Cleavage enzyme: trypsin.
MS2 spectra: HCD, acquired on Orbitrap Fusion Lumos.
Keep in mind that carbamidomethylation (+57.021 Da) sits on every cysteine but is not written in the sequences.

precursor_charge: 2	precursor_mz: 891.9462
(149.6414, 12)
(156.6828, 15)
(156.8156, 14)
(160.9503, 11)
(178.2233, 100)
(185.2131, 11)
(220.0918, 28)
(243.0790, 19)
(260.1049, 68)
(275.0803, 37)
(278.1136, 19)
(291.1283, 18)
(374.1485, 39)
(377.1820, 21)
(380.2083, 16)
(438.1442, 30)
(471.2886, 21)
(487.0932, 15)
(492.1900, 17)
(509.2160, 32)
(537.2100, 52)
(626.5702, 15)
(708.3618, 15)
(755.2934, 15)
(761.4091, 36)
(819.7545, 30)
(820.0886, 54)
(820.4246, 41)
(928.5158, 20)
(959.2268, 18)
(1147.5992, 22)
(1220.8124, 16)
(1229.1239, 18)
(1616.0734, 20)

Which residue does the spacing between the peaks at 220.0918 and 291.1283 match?
With a residue mass of 71.0371, alanine (A) matches the gap of 71.0365.

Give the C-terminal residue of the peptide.
Asparagine, symbol N.

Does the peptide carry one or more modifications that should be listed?
No.

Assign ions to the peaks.
| m/z | ion |
|---|---|
| 220.09 | y2 +SN |
| 291.13 | y3 +A |
| 761.41 | y7 |
| 1147.60 | y10 +SWI |
| 260.10 | b2 +VC |
| 374.15 | b3 +N |
| 537.21 | b4 +Y |
| 509.22 | a4 |
| 377.18 | int NYV |
| 438.14 | int CNY |
| 471.29 | int IKQT |

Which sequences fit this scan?
VCNYVSWIKQTIASN
Est. probability: 0.99

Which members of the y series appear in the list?
y2, y3, y7 and y10.

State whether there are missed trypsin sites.
The count is 1, after K9.

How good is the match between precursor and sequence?
Calculated m/z 891.9458 implies an error of +0.4 ppm.

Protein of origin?
Serine protease 1 (PRSS1, P00760, Bos taurus), residues 232 to 246.